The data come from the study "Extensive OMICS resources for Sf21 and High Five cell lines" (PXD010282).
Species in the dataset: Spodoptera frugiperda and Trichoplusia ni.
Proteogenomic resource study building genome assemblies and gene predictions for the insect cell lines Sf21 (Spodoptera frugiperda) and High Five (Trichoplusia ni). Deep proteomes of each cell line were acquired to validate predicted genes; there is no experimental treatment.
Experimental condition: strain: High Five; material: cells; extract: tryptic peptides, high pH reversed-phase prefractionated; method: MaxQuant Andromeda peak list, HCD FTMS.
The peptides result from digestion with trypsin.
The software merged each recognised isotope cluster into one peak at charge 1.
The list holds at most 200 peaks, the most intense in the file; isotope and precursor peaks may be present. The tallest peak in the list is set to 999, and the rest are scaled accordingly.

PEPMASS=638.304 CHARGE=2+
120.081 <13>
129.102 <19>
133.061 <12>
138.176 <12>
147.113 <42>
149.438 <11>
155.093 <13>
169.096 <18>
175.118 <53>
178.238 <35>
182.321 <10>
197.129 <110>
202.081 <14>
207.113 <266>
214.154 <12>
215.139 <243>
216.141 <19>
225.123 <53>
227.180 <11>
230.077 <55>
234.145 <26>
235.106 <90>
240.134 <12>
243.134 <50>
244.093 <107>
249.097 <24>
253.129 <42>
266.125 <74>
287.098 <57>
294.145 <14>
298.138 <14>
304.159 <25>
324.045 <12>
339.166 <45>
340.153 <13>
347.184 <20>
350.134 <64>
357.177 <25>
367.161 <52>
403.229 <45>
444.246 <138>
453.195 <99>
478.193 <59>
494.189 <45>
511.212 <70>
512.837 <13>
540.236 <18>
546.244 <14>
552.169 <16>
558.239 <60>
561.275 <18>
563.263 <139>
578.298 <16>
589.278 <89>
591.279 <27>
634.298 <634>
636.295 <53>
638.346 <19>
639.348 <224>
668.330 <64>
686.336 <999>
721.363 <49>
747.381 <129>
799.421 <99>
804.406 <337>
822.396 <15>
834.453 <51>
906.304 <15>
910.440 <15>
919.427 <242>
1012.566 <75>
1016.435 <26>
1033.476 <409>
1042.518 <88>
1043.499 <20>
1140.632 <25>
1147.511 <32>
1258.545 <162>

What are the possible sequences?
ELNDGIAC[+57.0215]VER
Certainty: almost certain

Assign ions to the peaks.
175.118 = y1; 304.159 = y2; 403.229 = y3; 563.263 = y4; 634.298 = y5; 747.381 = y6; 804.406 = y7; 919.427 = y8; 1033.476 = y9; 243.134 = b2; 357.177 = b3; 546.244 = y4-NH3; 1016.435 = y9-NH3; 225.123 = b2-H2O; 339.166 = b3-H2O; 340.153 = b3-NH3; 511.212 = b5-H2O; 215.139 = a2; 202.081 = internal ND-CO; 230.077 = internal ND; 287.098 = internal NDG; 216.141 = a2 isotope